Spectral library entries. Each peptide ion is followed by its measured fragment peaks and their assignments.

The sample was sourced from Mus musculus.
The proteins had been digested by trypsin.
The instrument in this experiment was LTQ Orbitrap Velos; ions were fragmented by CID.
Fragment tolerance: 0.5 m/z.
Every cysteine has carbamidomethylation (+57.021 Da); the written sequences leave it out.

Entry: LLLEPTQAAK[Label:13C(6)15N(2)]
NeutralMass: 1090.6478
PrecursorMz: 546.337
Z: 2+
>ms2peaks
  865.60 : 100.0 <y8>
  623.43 : 91.2 <y6>
  752.50 : 55.4 <y7>
  866.57 : 46.8
  469.27 : 40.5 <b4>
  227.26 : 32.7 <b2>
  199.13 : 29.5 <a2>
  433.32 : 18.6 <y8 2+>
  624.39 : 15.4 <y6 isotope>
  753.59 : 13.7 <y7 isotope>
  243.15 : 11.6
  340.40 : 10.9 <b3>
  606.32 : 9.2 <y6-NH3>
  719.50 : 8.8
  356.18 : 8.0
  462.32 : 7.4
  864.69 : 7.1
  702.58 : 6.8
  349.30 : 6.5
  622.10 : 6.5
  441.38 : 6.3 <a4>
  611.37 : 6.0
  425.17 : 5.8
  644.01 : 5.8
  589.46 : 5.8
  503.90 : 5.8
  724.50 : 5.6
  710.12 : 5.5
  489.81 : 5.3
  645.09 : 5.2
  636.56 : 5.2
  848.69 : 5.1
  638.44 : 5.1
  312.32 : 5.1
  509.37 : 4.9 <y5-NH3>
  341.47 : 4.8
  665.62 : 4.8
  575.39 : 4.7
  357.23 : 4.5
  703.71 : 4.4
  677.40 : 4.4
  510.40 : 4.4
  263.23 : 4.3
  701.58 : 4.3
  641.88 : 4.2
  401.84 : 4.2
  751.29 : 4.1
  600.54 : 4.1
  867.38 : 4.1
  669.59 : 4.1
  682.68 : 4.0
  498.89 : 3.9
  830.57 : 3.8
  678.31 : 3.8
  175.03 : 3.6
  888.52 : 3.6
  315.11 : 3.5
  515.78 : 3.4
  445.17 : 3.3
  916.60 : 3.3
  490.50 : 3.2
  763.60 : 3.2
  228.19 : 3.2
  454.40 : 3.2
  519.15 : 3.2
  749.48 : 3.1
  617.16 : 3.1
  470.39 : 3.1 <b4 isotope>
  603.64 : 3.1
  403.87 : 3.1
  898.45 : 3.1
  658.15 : 3.1
  452.24 : 3.1
  734.56 : 3.0
  476.26 : 3.0
  513.72 : 3.0
  665.01 : 3.0
  371.34 : 3.0
  699.47 : 3.0
  736.65 : 3.0
  463.32 : 2.9
  494.58 : 2.9
  199.94 : 2.9
  520.69 : 2.9
  297.32 : 2.9 <y3>
  508.29 : 2.8
  391.29 : 2.8
  938.61 : 2.8
  244.11 : 2.8
  498.14 : 2.8
  795.70 : 2.7
  721.50 : 2.7
  679.07 : 2.7
  879.56 : 2.6
  579.68 : 2.6
  612.32 : 2.6
  700.75 : 2.6
  255.18 : 2.6
  804.67 : 2.6
  384.29 : 2.6
//
Posterior probability: 0.99